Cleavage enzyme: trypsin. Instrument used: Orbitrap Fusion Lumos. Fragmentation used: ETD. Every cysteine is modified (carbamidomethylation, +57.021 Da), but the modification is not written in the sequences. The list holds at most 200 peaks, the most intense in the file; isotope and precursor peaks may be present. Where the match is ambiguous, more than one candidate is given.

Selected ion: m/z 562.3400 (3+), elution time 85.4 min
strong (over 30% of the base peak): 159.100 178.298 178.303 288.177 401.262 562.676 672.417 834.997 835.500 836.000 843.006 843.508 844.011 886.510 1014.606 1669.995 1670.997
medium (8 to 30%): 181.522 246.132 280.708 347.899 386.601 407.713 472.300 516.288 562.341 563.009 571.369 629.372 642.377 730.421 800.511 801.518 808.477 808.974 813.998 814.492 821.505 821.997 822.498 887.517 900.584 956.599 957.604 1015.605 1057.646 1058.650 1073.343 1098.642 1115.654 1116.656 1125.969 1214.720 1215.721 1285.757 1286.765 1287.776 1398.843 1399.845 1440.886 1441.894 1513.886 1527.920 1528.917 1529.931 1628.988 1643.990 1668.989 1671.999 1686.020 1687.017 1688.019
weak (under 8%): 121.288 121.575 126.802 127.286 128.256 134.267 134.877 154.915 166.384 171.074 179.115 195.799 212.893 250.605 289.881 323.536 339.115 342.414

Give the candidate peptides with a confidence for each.
RNLDITGVKTVLISR
How sure: 99%
Other candidates: n/a

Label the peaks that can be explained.
159.100 z1, 246.132 z2, 288.177 c2, 401.262 c3, 472.300 z4, 516.288 c4, 562.341 parent^3, 571.369 z5, 629.372 c5, 672.417 z6, 730.421 c6, 800.511 z7, 801.518 z7+1, 843.006 parent^2, 886.510 c8, 887.517 c8 iso1, 900.584 z8+1, 956.599 z9, 957.604 z9+1, 1014.606 c9, 1015.605 c9 iso1, 1057.646 z10, 1058.650 z10+1, 1115.654 c10, 1116.656 c10 iso1, 1214.720 c11, 1215.721 c11 iso1, 1285.757 z12, 1286.765 z12+1, 1287.776 z12+1 iso1, 1398.843 z13, 1399.845 z13+1, 1440.886 c13, 1441.894 c13 iso1, 1513.886 z14+1, 1527.920 c14, 1528.917 c14 iso1, 1529.931 c14 iso2

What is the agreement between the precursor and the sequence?
The calculated m/z equals 562.3405; accordingly, the error equals -0.8 ppm.

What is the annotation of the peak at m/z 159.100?
For m/z 159.100, the assignment is z1: the last residue (R), charge 1+.

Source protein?
SAFB-like transcription modulator (SLTM, Q9NWH9), residues 37 to 51.